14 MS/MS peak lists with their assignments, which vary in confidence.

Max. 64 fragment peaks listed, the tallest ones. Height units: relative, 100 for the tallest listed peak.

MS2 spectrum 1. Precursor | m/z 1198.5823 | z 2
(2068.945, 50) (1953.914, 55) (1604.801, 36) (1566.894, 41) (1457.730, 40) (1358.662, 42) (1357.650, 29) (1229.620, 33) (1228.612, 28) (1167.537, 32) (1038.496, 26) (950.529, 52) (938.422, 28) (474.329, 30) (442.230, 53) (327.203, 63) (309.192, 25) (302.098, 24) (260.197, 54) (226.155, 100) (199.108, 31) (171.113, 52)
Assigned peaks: 260.197 -> y2 +LK; 474.329 -> y4 +TI; 950.529 -> y9; 1228.612 -> y11 +YD; 199.108 -> b2 +TP; 327.203 -> b3 +K; 442.230 -> b4 +D; 938.422 -> b8; 309.192 -> b3-H2O; 171.113 -> a2; 226.155 -> int. PK; 302.098 -> int. DGE; 1229.620 -> y11+i
Candidates, best first:
* TPKDGEYFVEYDGGNTFTILK as its M+2 isotope 90%

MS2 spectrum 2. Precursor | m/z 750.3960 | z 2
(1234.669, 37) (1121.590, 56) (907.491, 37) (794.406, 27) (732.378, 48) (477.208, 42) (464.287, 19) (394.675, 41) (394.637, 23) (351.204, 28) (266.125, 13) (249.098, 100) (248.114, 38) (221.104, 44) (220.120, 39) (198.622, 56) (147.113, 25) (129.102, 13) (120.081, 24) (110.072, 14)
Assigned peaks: 147.113 -> y1 +K; 351.204 -> y3 +GF; 464.287 -> y4 +L; 794.406 -> y7 +ENS; 907.491 -> y8 +L; 1121.590 -> y10 +DV; 1234.669 -> y11 +I; 266.125 -> b2 +QH; 129.102 -> y1-H2O; 248.114 -> b2-H2O; 249.098 -> b2-NH3; 477.208 -> b4-NH3; 110.072 -> imm. H; 120.081 -> imm. F
Candidates, best first:
* QHIDVLENSLGFK 99%

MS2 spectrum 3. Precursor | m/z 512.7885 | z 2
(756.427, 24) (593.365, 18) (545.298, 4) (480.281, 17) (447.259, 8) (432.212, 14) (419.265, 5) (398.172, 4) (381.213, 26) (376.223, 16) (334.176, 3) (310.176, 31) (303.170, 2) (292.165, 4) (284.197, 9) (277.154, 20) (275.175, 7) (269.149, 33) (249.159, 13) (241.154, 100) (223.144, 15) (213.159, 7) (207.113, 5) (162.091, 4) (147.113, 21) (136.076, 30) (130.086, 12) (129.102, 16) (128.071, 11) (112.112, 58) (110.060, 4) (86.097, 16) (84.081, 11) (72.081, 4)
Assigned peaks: 147.113 -> y1 +K; 310.176 -> y2 +Y; 381.213 -> y3 +A; 480.281 -> y4 +V; 593.365 -> y5 +L; 756.427 -> y6 +Y; 269.149 -> b2 +[Delta:H(2)C(2)]-EL; 432.212 -> b3 +Y; 545.298 -> b4 +L; 129.102 -> y1-H2O; 130.086 -> y1-NH3; 292.165 -> y2-H2O; 128.071 -> a1; 241.154 -> a2; 213.159 -> int. LV; 249.159 -> int. LY-CO; 277.154 -> int. LY; 284.197 -> int. LVA; 334.176 -> int. VAY; 376.223 -> int. YLV; 447.259 -> int. YLVA; 72.081 -> imm. V; 84.081 -> imm. K-NH3; 86.097 -> imm. L/I; 136.076 -> imm. Y
Candidates, best first:
* [Delta:H(2)C(2)]-ELYLVAYK 90%

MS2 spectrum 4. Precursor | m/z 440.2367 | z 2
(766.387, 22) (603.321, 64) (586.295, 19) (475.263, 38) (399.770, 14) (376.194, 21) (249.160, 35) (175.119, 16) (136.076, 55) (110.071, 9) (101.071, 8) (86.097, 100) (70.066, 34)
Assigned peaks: 175.119 -> y1 +R; 376.194 -> y3 +SN; 475.263 -> y4 +V; 603.321 -> y5 +Q; 766.387 -> y6 +Y; 586.295 -> y5-NH3; 249.160 -> a2; 86.097 -> imm. L/I; 101.071 -> imm. Q; 136.076 -> imm. Y
Candidates, best first:
* IYQVSNR 99%

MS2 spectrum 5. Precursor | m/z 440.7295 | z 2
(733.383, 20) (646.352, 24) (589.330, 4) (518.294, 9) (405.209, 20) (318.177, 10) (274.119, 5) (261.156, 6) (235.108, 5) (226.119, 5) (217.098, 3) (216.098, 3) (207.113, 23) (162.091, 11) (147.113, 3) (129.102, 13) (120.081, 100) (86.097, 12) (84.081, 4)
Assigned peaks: 147.113 -> y1 +K; 518.294 -> y4 +NKE; 589.330 -> y5 +A; 646.352 -> y6 +G; 733.383 -> y7 +S; 235.108 -> b2 +FS; 129.102 -> y1-H2O; 217.098 -> b2-H2O; 274.119 -> b3-H2O; 207.113 -> a2; 216.098 -> int. SGA; 84.081 -> imm. K-NH3; 120.081 -> imm. F
Candidates, best first:
* FSGANKEK 99%

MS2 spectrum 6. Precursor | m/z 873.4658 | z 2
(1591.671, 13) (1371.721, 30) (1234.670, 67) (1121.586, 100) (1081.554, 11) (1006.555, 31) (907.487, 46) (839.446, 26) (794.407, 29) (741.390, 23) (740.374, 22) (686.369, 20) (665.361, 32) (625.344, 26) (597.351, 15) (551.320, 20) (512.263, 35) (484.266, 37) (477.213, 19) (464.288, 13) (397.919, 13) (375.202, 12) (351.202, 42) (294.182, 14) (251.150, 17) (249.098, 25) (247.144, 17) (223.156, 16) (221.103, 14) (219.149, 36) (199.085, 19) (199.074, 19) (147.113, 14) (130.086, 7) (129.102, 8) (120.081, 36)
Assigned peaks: 147.113 -> y1 +K; 294.182 -> y2 +F; 351.202 -> y3 +G; 464.288 -> y4 +L; 551.320 -> y5 +S; 665.361 -> y6 +N; 794.407 -> y7 +E; 907.487 -> y8 +L; 1006.555 -> y9 +V; 1121.586 -> y10 +D; 1234.670 -> y11 +I; 1371.721 -> y12 +H; 686.369 -> y12²⁺; 247.144 -> b2 +FV; 375.202 -> b3 +Q; 512.263 -> b4 +H; 625.344 -> b5 +I; 740.374 -> b6 +D; 839.446 -> b7 +V; 1081.554 -> b9 +LE; 129.102 -> y1-H2O; 130.086 -> y1-NH3; 741.390 -> y13-H2O²⁺; 219.149 -> a2; 484.266 -> a4; 597.351 -> a5; 223.156 -> int. HI-CO; 251.150 -> int. HI; 120.081 -> imm. F
Candidates, best first:
* FVQHIDVLENSLGFK 99%

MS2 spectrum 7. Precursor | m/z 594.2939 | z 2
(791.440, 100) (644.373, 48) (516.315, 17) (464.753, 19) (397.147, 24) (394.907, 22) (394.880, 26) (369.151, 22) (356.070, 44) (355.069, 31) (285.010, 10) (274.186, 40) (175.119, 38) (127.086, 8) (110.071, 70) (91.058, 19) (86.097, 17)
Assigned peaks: 175.119 -> y1 +R; 274.186 -> y2 +V; 516.315 -> y4 +LE; 644.373 -> y5 +Q; 791.440 -> y6 +F; 464.753 -> y7²⁺ +H; 397.147 -> b4; 369.151 -> a4; 86.097 -> imm. L/I; 110.071 -> imm. H
Candidates, best first:
* GSDHFQLEVR 99%

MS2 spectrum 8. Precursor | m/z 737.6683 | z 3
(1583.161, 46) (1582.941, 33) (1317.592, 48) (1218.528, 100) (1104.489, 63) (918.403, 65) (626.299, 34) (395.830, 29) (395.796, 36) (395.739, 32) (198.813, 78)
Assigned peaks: 626.299 -> y5; 918.403 -> y7 +YQ[Deamidated]; 1104.489 -> y8 +W; 1218.528 -> y9 +N; 1317.592 -> y10 +V
Candidates, best first:
* STGNIGSNYVNWYQ[Deamidated]QHEGR 85%
* anything else 15%

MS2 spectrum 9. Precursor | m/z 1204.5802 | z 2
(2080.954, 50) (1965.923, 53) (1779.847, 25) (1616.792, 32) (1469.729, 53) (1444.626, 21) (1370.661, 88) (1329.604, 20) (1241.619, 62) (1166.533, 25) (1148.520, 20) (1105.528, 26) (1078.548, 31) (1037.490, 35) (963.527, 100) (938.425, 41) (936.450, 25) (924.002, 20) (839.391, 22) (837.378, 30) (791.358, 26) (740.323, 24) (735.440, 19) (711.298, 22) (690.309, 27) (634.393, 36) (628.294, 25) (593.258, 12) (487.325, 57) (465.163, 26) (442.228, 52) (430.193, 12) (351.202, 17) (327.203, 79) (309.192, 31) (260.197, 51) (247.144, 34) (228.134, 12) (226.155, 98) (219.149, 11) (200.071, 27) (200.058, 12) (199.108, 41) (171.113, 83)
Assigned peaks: 260.197 -> y2 +LK; 487.325 -> y4 +NI; 634.393 -> y5 +F; 735.440 -> y6 +T; 963.527 -> y9 +GGN; 1078.548 -> y10 +D; 1241.619 -> y11 +Y; 1370.661 -> y12 +E; 1469.729 -> y13 +V; 1616.792 -> y14 +F; 1779.847 -> y15 +Y; 1965.923 -> y17 +GE; 2080.954 -> y18 +D; 199.108 -> b2 +TP; 327.203 -> b3 +K; 442.228 -> b4 +D; 628.294 -> b6 +GE; 791.358 -> b7 +Y; 938.425 -> b8 +F; 1037.490 -> b9 +V; 1166.533 -> b10 +E; 1329.604 -> b11 +Y; 1444.626 -> b12 +D; 309.192 -> b3-H2O; 1148.520 -> b10-H2O; 171.113 -> a2; 219.149 -> int. FV-CO; 226.155 -> int. PK; 228.134 -> int. NI; 247.144 -> int. FV; 430.193 -> int. KDGE; 465.163 -> int. DGEY; 690.309 -> int. PKDGEY
Candidates, best first:
* TPKDGEYFVEYDGGNTFNILK as its M+1 isotope 99%

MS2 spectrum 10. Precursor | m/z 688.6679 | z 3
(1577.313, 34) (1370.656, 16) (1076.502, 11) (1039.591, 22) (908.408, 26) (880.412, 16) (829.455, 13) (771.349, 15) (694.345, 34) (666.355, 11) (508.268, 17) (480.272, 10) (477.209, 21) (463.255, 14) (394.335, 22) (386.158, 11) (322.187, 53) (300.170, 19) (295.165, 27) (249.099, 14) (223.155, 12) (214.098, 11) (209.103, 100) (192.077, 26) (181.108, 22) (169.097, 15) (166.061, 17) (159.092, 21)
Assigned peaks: 295.165 -> y2 +YL; 463.255 -> y4 +PA; 1370.656 -> y11; 209.103 -> b2 +AH; 322.187 -> b3 +L; 508.268 -> b4 +W; 694.345 -> b5 +W; 181.108 -> a2; 480.272 -> a4; 666.355 -> a5; 169.097 -> int. PA; 300.170 -> int. LW; 771.349 -> int. PYLMHE; 159.092 -> imm. W
Candidates, best first:
* AHLWWPYLMHEHPAYL 90%

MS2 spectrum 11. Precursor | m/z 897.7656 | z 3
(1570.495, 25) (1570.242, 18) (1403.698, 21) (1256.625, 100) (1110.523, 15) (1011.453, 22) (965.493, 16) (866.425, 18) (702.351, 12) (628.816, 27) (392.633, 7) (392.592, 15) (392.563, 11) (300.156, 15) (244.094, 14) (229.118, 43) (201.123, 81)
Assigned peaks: 866.425 -> y8; 965.493 -> y9 +V; 1256.625 -> y12 +PGH; 628.816 -> y12²⁺; 1403.698 -> y13 +F; 702.351 -> y13²⁺; 229.118 -> b2 +DL; 300.156 -> b3 +A; 201.123 -> a2; 244.094 -> int. AGD
Candidates, best first:
* DLAGDETIEGSSLFPGHVEAYEGAVK 90%

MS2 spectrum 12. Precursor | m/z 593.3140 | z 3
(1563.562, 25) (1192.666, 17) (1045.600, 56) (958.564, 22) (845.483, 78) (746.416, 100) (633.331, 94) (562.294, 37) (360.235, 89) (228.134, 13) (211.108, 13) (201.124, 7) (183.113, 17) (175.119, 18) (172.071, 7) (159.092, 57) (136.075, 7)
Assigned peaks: 175.119 -> y1 +R; 360.235 -> y2 +K[Carbamidomethyl]; 562.294 -> y4 +SD; 633.331 -> y5 +A; 746.416 -> y6 +L; 845.483 -> y7 +V; 958.564 -> y8 +I; 1045.600 -> y9 +S; 1192.666 -> y10 +F; 228.134 -> b2 +LN; 211.108 -> b2-NH3; 172.071 -> int. NG; 183.113 -> int. SI-H2O; 201.124 -> int. SI; 159.092 -> imm. W
Candidates, best first:
* LNGDWFSIVLASDK[Carbamidomethyl]R 75%
* anything else 25%

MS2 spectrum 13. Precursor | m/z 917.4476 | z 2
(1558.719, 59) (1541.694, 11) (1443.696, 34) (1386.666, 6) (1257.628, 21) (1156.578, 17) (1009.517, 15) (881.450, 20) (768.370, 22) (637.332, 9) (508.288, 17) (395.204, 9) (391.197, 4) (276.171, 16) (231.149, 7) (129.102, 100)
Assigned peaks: 395.204 -> y3 +YGR; 508.288 -> y4 +L; 637.332 -> y5 +E; 768.370 -> y6 +M; 881.450 -> y7 +L; 1009.517 -> y8 +Q; 1156.578 -> y9 +F; 1257.628 -> y10 +T; 1386.666 -> y11 +E; 1443.696 -> y12 +G; 1558.719 -> y13 +D; 276.171 -> b2 +FK; 391.197 -> b3 +D; 1541.694 -> y13-NH3
Candidates, best first:
* FKDGETFQLMELYGR 99%

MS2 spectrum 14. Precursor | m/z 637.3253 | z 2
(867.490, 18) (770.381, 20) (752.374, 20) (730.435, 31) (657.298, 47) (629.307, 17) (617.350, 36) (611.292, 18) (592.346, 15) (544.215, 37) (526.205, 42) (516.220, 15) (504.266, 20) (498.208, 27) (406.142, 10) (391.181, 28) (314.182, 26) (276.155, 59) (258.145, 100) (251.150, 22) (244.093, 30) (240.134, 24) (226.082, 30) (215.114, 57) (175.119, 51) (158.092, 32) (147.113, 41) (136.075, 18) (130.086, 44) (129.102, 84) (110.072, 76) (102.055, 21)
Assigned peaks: 147.113 -> y1 +K; 276.155 -> y2 +E; 391.181 -> y3 +D; 504.266 -> y4 +L; 617.350 -> y5 +I; 730.435 -> y6 +L; 867.490 -> y7 +H; 244.093 -> b2 +EN; 544.215 -> b4 +YH; 657.298 -> b5 +L; 770.381 -> b6 +I; 129.102 -> y1-H2O; 130.086 -> y1-NH3; 258.145 -> y2-H2O; 226.082 -> b2-H2O; 526.205 -> b4-H2O; 752.374 -> b6-H2O; 102.055 -> a1; 516.220 -> a4; 629.307 -> a5; 251.150 -> int. HL; 110.072 -> imm. H; 136.075 -> imm. Y
Candidates, best first:
* ENYHLILDEK 99%

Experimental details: Sample species: Rattus norvegicus. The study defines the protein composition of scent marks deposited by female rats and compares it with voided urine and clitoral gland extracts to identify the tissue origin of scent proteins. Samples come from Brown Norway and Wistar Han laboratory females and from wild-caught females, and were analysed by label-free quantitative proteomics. Proteins were cut into peptides with trypsin.